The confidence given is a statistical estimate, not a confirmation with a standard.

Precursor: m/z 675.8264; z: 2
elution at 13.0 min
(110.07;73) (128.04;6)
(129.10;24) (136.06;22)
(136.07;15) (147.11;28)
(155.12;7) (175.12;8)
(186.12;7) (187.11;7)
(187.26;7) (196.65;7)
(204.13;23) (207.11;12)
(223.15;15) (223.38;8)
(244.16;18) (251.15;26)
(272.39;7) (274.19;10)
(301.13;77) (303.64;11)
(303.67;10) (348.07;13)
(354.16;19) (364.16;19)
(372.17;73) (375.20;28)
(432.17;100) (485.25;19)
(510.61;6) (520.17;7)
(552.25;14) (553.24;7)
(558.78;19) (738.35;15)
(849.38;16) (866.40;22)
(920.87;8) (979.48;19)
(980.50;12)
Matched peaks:
110.07 → imm. H
129.10 → y1-H2O
136.07 → imm. Y
147.11 → y1
186.12 → y2-H2O
187.11 → y2-NH3
204.13 → y2
207.11 → a2
223.15 → internal HL-CO
251.15 → internal HL
301.13 → internal YH
354.16 → b3-H2O
364.16 → y3
372.17 → b3
485.25 → b4
552.25 → y5
558.78 → y9^2+
738.35 → y6
849.38 → y7-NH3
866.40 → y7
979.48 → y8
Candidate sequences: {"AYHLQK(+58.01)STC(+57.02)GK": "leaning"}
Observed mass: 1349.638 Da

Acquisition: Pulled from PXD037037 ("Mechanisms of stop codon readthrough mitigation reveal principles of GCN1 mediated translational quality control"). The study covers Caenorhabditis elegans and Homo sapiens. The protease here was trypsin. Tandem mass spectra were obtained on Q Exactive HF by means of HCD fragmentation.